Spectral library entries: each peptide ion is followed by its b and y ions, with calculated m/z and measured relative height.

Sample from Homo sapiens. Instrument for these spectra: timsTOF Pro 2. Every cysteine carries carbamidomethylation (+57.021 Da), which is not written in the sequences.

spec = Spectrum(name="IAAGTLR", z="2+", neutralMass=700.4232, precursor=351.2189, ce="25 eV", mz=np.array([288.20, 389.25, 446.27, 517.31, 588.35]), int=np.array([14, 23, 19, 100, 97]), assignment=["y2", "y3", "y4", "y5", "y6"])

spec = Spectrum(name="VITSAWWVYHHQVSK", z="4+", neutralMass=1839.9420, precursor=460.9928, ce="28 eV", mz=np.array([234.14, 368.20, 449.73, 592.30, 598.33, 735.39, 898.45, 997.52]), int=np.array([98, 100, 79, 41, 23, 21, 72, 72]), assignment=["y2", "y6²⁺", "y7²⁺", "y9²⁺", "y5", "y6", "y7", "y8"])

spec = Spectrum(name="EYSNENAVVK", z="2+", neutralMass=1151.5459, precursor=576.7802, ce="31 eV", mz=np.array([246.18, 293.11, 345.25, 380.15, 416.29, 494.19, 530.33, 623.23, 659.37, 737.27, 773.42, 808.31, 860.45, 1023.51]), int=np.array([30, 45, 48, 9, 65, 21, 38, 21, 61, 25, 40, 19, 100, 21]), assignment=["y2", "b2", "y3", "b3", "y4", "b4", "y5", "b5", "y6", "b6", "y7", "b7", "y8", "y9"])